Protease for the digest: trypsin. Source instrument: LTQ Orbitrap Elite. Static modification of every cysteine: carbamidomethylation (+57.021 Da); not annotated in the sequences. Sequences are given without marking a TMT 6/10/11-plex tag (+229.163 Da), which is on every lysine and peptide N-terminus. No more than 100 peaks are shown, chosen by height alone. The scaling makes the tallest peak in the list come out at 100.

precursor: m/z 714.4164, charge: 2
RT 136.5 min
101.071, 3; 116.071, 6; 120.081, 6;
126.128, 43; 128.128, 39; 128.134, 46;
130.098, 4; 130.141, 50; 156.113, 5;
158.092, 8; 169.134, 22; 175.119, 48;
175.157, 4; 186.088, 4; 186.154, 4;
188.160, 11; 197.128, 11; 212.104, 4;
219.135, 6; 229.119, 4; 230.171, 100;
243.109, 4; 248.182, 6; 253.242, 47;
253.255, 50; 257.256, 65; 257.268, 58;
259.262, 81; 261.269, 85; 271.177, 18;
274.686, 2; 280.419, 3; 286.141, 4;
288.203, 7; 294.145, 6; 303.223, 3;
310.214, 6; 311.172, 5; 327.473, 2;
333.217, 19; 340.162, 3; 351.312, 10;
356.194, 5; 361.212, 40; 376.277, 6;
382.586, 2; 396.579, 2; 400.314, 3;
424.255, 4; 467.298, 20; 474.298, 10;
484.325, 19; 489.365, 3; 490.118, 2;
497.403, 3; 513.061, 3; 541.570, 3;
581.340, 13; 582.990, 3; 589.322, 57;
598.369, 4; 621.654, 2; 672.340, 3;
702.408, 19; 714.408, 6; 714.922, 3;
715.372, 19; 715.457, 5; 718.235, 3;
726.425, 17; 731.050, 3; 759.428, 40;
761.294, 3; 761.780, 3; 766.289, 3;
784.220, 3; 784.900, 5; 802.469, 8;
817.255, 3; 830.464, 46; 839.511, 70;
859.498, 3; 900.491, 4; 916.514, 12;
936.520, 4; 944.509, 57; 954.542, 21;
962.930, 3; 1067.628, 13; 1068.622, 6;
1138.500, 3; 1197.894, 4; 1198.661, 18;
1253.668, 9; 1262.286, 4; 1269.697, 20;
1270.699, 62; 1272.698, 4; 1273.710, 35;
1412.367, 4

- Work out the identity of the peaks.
  126.128 → reporter ion
128.128 → reporter ion
128.134 → reporter ion
130.141 → reporter ion
158.092 → y1-NH3
175.119 → y1
230.171 → tag ion
243.109 → internal GAN
271.177 → y2-NH3
286.141 → internal DLG
288.203 → y2
310.214 → internal PVL
311.172 → internal NPV
333.217 → a1
340.162 → internal GANP
356.194 → internal LGAN
361.212 → b1
424.255 → internal NPVL
467.298 → y4-NH3
474.298 → b2
484.325 → y4
581.340 → y5-NH3
589.322 → b3
598.369 → y5
702.408 → b4
726.425 → y7
759.428 → b5
802.469 → a6
830.464 → b6
839.511 → y8
916.514 → a7
936.520 → y9-H2O
944.509 → b7
954.542 → y9
1067.628 → y10
1068.622 → y10+i

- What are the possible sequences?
  MIDLGANPVLR
Assignment confidence: 0.99

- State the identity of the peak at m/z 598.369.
  m/z 598.369 represents y5, namely the last 5 residues (NPVLR), charge 1+.

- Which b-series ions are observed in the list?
  b1, b2, b3, b4, b5, b6 and b7.